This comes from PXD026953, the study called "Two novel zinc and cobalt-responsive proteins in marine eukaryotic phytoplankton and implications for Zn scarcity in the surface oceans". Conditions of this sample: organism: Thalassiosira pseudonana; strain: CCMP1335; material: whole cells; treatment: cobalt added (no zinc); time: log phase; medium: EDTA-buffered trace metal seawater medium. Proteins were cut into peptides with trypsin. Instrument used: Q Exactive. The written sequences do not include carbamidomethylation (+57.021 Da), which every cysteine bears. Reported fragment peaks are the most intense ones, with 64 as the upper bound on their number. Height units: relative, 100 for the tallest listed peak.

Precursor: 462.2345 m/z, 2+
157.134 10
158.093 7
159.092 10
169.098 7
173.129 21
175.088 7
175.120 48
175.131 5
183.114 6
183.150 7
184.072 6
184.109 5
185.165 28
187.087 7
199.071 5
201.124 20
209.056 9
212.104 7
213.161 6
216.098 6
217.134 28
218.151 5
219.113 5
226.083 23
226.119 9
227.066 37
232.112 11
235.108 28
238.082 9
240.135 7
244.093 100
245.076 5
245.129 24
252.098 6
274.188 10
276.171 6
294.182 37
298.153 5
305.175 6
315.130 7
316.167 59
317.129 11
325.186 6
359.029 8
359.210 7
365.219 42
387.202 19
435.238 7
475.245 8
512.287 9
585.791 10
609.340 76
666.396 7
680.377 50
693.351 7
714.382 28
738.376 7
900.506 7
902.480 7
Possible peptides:
1. DQAPFAFK (99%)
Modifications: none
Monoisotopic mass: 922.4549 Da
Precursor error: -0.5 ppm
Share of listed intensity explained: 56%
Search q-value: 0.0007
Order not shown by the fragments: D1-Q2, F7-K8
Peak annotations: 294.182 y2, 365.219 y3, 512.287 y4, 609.340 y5, 305.175 y5²⁺, 680.377 y6, 244.093 b2, 315.130 b3, 276.171 y2-H2O, 226.083 b2-H2O, 227.066 b2-NH3, 216.098 a2, 169.098 AP internal, 217.134 PF-CO internal, 219.113 FA internal, 245.129 PF internal, 316.167 APF internal, 387.202 APFA internal